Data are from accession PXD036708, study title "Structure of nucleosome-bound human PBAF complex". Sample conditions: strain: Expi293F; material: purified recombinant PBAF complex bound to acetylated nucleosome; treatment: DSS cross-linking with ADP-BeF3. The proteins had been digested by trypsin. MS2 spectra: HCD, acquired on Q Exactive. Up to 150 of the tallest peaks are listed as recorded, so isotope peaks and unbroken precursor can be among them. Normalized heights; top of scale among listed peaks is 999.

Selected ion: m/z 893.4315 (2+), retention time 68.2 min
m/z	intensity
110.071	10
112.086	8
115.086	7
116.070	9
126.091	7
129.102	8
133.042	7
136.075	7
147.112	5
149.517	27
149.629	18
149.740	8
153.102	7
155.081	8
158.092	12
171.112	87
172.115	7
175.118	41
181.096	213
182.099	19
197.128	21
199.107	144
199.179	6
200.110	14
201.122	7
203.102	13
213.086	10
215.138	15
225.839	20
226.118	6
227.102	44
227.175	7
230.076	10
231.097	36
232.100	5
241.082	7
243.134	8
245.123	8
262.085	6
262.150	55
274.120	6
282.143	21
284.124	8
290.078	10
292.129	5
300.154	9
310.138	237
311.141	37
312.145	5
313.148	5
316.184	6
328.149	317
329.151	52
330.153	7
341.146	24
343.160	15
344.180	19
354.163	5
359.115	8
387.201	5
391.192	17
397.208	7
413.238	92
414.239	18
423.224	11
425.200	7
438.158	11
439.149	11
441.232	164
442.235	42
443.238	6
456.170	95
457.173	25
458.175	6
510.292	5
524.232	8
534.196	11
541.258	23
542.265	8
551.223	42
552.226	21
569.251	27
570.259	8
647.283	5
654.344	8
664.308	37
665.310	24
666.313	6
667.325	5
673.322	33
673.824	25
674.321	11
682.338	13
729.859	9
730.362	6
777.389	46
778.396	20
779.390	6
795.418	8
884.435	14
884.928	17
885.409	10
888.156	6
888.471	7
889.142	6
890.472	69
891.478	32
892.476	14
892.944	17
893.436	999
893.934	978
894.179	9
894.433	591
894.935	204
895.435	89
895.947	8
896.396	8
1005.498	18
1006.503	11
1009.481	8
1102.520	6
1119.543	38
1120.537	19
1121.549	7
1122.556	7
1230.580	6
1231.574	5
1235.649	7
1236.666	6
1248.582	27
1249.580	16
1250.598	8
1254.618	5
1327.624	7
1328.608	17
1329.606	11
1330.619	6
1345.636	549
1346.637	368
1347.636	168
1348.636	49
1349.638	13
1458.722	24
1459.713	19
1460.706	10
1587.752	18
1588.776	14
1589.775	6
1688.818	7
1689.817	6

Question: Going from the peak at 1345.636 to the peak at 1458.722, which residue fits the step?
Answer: The gap is 113.086, which matches leucine or isoleucine (L/I), residue mass 113.084.

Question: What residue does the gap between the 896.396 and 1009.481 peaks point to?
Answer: The gap amounts to 113.085; the matching residue is leucine or isoleucine (L/I) at residue mass 113.084.

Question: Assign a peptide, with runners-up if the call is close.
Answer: PTEIPENDILLC[Carbamidomethyl]ESR
Match probability: 99%

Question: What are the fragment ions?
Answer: {"112.086": "imm(R-17)", "133.042": "imm(C(cam))", "158.092": "y1-17", "171.112": "a2", "172.115": "a2 M+1", "175.118": "y1", "181.096": "b2-18", "182.099": "b2-18 M+1", "199.107": "b2", "199.179": "int IL-28", "200.110": "b2 M+1", "203.102": "int TE-28", "213.086": "int TE-18", "215.138": "int EI-28", "227.102": "int PE", "227.175": "int IL", "230.076": "int ND", "231.097": "int TE", "232.100": "int TE M+1", "243.134": "int EI", "245.123": "y2-17", "262.085": "int C[Carbamidomethyl]E-28", "262.150": "y2", "274.120": "int LC[Carbamidomethyl]", "290.078": "int C[Carbamidomethyl]E", "300.154": "a3", "310.138": "b3-18", "311.141": "b3-18 M+1", "312.145": "b3-18 M+2", "328.149": "b3", "329.151": "b3 M+1", "330.153": "b3 M+2", "341.146": "int PEN", "343.160": "int NDI", "344.180": "int TEI", "359.115": "int END", "387.201": "int LLC[Carbamidomethyl]", "391.192": "y3", "413.238": "a4", "414.239": "a4 M+1", "423.224": "b4-18", "441.232": "b4", "442.235": "b4 M+1", "443.238": "b4 M+2", "456.170": "int PEND", "457.173": "int PEND M+1", "458.175": "int PEND M+2", "534.196": "y4-17", "551.223": "y4", "552.226": "y4 M+1", "569.251": "int PENDI", "570.259": "int PENDI M+1", "647.283": "y5-17", "664.308": "y5", "665.310": "y5 M+1", "666.313": "y5 M+2", "667.325": "b6", "673.322": "y11^2", "673.824": "y11^2 M+1", "674.321": "y11^2 M+2", "682.338": "int PENDIL", "729.859": "y12^2", "730.362": "y12^2 M+1", "777.389": "y6", "778.396": "y6 M+1", "884.435": "precursor-18^2", "884.928": "precursor-17^2", "890.472": "y7", "891.478": "y7 M+1", "892.476": "y7 M+2", "893.436": "precursor^2", "893.934": "precursor^2 M+1", "894.433": "precursor^2 M+2", "894.935": "precursor^2 M+3", "896.396": "b8", "1005.498": "y8", "1006.503": "y8 M+1", "1009.481": "b9", "1102.520": "y9-17", "1119.543": "y9", "1120.537": "y9 M+1", "1121.549": "y9 M+2", "1122.556": "y9 M+3", "1230.580": "y10-18", "1231.574": "y10-18 M+1", "1235.649": "b11", "1248.582": "y10", "1249.580": "y10 M+1", "1327.624": "y11-18", "1328.608": "y11-17", "1329.606": "y11-17 M+1", "1330.619": "y11-17 M+2", "1345.636": "y11", "1346.637": "y11 M+1", "1347.636": "y11 M+2", "1348.636": "y11 M+3", "1458.722": "y12", "1459.713": "y12 M+1", "1460.706": "y12 M+2", "1587.752": "y13", "1688.818": "y14", "1689.817": "y14 M+1"}

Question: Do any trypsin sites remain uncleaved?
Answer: Count: 0.